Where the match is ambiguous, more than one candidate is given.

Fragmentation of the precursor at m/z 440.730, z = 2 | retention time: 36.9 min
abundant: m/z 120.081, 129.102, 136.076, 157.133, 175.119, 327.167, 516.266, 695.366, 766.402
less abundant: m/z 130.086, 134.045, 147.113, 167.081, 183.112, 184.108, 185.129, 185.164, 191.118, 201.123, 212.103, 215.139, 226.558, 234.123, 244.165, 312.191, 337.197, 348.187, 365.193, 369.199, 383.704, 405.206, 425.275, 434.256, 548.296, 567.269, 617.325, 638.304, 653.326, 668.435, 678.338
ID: AGVHFGHR, 0.99
Observed mass: 879.445 Da | Cleavage: one end was not made by the enzyme | Order taken from the database: A1-V3, G6-H7
Ion assignments:
120.081 Imm-F
327.167 y5^2
516.266 y4
175.119 y1
653.326 y5
369.199 y3
365.193 b4
337.197 a4

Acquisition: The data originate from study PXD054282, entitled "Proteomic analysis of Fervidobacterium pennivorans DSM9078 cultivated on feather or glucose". Species of origin: Fervidobacterium pennivorans DSM 9078. Sample conditions: strain: DSM 9078; genome: CP003260. Proteins were digested with trypsin. Instrument used: Orbitrap Exploris 480.